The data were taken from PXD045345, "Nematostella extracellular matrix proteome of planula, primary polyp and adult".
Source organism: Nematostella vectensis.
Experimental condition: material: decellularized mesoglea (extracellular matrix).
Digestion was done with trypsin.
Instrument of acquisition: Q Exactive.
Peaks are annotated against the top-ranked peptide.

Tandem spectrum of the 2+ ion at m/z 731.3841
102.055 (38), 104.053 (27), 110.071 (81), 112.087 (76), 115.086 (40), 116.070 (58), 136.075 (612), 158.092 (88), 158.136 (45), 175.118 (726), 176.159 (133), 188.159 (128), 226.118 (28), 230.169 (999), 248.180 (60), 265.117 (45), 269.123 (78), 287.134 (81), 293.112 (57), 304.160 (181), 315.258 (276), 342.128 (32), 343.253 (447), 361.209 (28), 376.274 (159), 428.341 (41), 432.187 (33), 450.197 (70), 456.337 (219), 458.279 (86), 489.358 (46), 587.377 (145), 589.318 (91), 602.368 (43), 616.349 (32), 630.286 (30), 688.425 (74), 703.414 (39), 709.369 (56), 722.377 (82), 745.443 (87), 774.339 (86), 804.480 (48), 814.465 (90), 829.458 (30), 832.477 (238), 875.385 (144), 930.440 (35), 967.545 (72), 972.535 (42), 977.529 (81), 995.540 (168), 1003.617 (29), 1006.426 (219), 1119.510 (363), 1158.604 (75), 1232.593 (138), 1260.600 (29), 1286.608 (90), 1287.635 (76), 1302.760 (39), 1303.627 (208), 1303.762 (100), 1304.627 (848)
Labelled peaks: 175.118 -> y(1) | 304.160 -> y(2) | 630.286 -> y(4) | 774.339 -> y(6) | 875.385 -> y(7) | 1006.426 -> y(8) | 1119.510 -> y(9) | 343.253 -> b(1) | 456.337 -> b(2) | 587.377 -> b(3) | 688.425 -> b(4) | 745.443 -> b(5) | 832.477 -> b(6) | 995.540 -> b(7) | 1158.604 -> b(8) | 1287.635 -> b(9) | 158.092 -> y(1)-NH3 | 287.134 -> y(2)-NH3 | 450.197 -> y(3)-NH3 | 814.465 -> b(6)-H2O | 977.529 -> b(7)-H2O | 315.258 -> a(1) | 428.341 -> a(2) | 804.480 -> a(6) | 967.545 -> a(7) | 722.377 -> precursor-H2O^2+ | 265.117 -> YE-CO internal | 293.112 -> YE internal | 102.055 -> imm E | 104.053 -> imm M | 112.087 -> imm R-NH3 | 136.075 -> imm Y | 230.169 -> whole tag
Leading candidate: [+229.1629]-LLMTGSYYER
Probability: 99%
PTMs: a TMT 6/10/11-plex tag on the N-terminus
Monoisotopic mass: 1460.7536 Da
Backbone bonds with an ion: 9 of 9
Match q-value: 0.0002
Source protein: Mab21-like 2 (NEMVEDRAFT_v1g242056, A7S0T1)
Precursor neutral mass: 1460.754 Da